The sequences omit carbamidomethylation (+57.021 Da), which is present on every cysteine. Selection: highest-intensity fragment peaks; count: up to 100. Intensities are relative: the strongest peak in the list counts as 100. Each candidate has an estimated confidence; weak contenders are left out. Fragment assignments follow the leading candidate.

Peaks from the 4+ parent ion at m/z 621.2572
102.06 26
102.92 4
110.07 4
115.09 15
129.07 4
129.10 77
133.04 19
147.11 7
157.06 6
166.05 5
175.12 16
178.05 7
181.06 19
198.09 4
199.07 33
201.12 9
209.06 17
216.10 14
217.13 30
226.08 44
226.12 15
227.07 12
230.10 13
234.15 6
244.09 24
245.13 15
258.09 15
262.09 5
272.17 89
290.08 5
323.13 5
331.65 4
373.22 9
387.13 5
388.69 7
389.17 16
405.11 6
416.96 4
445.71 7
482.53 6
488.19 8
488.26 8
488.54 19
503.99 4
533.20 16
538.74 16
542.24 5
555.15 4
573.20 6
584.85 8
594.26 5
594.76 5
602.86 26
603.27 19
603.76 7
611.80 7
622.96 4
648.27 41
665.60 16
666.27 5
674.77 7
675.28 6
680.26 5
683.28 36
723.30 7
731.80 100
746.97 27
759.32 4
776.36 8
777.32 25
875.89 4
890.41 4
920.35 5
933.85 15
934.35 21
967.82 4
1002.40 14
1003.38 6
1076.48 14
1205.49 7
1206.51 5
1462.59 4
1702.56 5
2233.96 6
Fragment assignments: 102.06 is a1, 133.04 is immonium C(cam), 175.12 is y1, 216.10 is a2, 217.13 is internal PF-CO, 226.08 is b2-H2O, 227.07 is b2-NH3, 230.10 is internal PC-CO, 244.09 is b2, 245.13 is internal PF, 258.09 is internal PC, 262.09 is internal CE-CO, 272.17 is y2, 290.08 is internal CE, 323.13 is b3-H2O, 373.22 is internal PFK, 387.13 is internal PCE, 388.69 is y6++, 405.11 is internal CED, 445.71 is y7++, 488.26 is y4, 533.20 is internal KCED, 538.74 is y9++, 573.20 is internal PCEGE, 594.26 is y10-H2O++, 594.76 is y10-NH3++, 603.27 is y10++, 648.27 is y5, 665.60 is b16+++, 674.77 is y11-NH3++, 683.28 is y11++, 723.30 is y12-NH3++, 731.80 is y12++, 746.97 is y18+++, 759.32 is b6-NH3, 776.36 is y6, 777.32 is internal PFKCED, 890.41 is y7, 933.85 is y15++, 934.35 is y15++ 13C, 1002.40 is b8-H2O, 1003.38 is b8-NH3, 1076.48 is y9, 1462.59 is y12
Potential peptides:
#1 ENPFKCEDPCEGENKCSEPR: 99%
Mods: only the fixed ones | Monoisotopic mass: 2480.9995 Da | Explained intensity: 66% | From protein: A-kinase anchor protein 4 (AKAP4, Q5JQC9) | Location: 640-659 | Taxon: Homo sapiens | Neutral mass: 2481.000 Da

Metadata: Source species: Homo sapiens. The sample: material: ejaculated spermatozoa. Peptides were fragmented with HCD.